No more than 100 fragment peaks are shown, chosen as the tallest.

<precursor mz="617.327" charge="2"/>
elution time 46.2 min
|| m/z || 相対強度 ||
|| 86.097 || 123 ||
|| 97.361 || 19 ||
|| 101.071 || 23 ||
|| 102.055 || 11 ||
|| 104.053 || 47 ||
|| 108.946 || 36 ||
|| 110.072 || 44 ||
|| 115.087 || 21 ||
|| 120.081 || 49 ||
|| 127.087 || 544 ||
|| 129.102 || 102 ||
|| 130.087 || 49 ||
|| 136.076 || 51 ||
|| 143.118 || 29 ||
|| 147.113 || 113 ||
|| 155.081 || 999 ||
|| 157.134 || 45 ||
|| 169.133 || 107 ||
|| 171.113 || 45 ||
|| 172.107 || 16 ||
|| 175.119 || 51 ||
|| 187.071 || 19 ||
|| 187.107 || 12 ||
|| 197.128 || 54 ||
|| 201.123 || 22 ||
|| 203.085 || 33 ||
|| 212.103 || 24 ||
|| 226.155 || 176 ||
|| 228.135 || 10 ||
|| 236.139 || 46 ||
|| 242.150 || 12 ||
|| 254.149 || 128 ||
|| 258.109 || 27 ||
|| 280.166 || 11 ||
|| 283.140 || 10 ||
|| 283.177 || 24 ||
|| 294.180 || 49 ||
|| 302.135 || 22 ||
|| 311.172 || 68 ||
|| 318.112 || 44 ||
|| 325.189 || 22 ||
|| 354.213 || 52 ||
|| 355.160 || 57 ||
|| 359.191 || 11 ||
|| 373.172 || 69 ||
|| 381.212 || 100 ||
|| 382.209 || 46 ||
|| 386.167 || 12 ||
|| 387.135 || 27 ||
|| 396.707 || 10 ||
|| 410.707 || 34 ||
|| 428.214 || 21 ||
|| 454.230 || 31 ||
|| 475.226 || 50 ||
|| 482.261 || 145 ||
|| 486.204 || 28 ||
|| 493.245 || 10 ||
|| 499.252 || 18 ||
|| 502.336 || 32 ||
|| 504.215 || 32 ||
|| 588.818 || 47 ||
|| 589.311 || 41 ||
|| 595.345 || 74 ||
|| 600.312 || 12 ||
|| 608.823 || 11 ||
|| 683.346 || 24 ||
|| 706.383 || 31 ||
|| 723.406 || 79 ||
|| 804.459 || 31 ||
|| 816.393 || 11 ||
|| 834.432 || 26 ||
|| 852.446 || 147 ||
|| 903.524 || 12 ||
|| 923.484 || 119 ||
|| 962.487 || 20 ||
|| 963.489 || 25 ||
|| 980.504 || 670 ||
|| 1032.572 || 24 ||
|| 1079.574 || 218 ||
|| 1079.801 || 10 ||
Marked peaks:
immonium L/I	86.10
immonium Q	101.07
immonium E	102.06
immonium F	120.08
a(2)	127.09
y(1)-H2O	129.10
y(1)-NH3	130.09
y(1)	147.11
b(2)	155.08
internal PV-CO	169.13
internal PV	197.13
a(3)	226.16
internal VGA	228.14
b(3)-H2O	236.14
internal QL	242.15
b(3)	254.15
internal EQ	258.11
a(4)	283.18
y(2)	294.18
b(4)	311.17
internal PVGA	325.19
a(5)	354.21
y(3)	381.21
b(5)	382.21
internal GAEQ	386.17
internal PVGAE	454.23
y(4)	482.26
b(6)-H2O	493.25
y(11)++	588.82
y(5)	595.35
y(6)-NH3	706.38
y(6)	723.41
y(7)-H2O	834.43
y(7)	852.45
y(8)	923.48
y(9)-H2O	962.49
y(9)	980.50
y(10)	1079.57
Leading candidate: GPVGAEQLTSFK (0.99)
Modified residues: none | Formula: C55H88N14O18 | Calculated mass: 1232.6401 Da | Cleavages seen: 11 of 11 | From protein: Gamma-glutamyl phosphate reductase (proA, A1BAM3) | Residues: 401-412 | Stretches of unproven order: none

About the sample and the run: Organism(s): Paracoccus denitrificans SD1. Sample details: material: cells. Proteins were proteolysed with trypsin. Spectra from Orbitrap Exploris 480, fragmentation method HCD.